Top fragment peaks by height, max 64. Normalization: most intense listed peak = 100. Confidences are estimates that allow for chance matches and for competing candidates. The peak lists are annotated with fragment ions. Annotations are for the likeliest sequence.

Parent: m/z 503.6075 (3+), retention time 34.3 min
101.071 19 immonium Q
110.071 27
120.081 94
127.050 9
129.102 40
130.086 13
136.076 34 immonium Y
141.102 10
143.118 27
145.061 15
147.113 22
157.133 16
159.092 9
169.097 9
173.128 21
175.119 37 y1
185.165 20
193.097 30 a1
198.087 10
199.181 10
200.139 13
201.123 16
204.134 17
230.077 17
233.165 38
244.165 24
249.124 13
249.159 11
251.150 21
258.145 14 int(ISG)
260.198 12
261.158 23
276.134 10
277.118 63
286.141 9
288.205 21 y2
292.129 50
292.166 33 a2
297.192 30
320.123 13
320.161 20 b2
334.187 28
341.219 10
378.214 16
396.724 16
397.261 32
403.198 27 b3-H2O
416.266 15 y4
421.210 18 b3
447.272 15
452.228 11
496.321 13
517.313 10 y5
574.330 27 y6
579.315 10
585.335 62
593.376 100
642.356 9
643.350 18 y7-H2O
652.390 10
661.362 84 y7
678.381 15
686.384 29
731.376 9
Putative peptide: [+57.0215]-YVTVQSISGTGALR
Certainty: more likely than not

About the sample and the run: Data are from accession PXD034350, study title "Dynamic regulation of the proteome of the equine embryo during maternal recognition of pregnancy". The biological source of the sample is Equus caballus. Sample conditions: material: embryo (conceptus). Proteins were subjected to digestion with trypsin. Instrument: Q Exactive HF, HCD.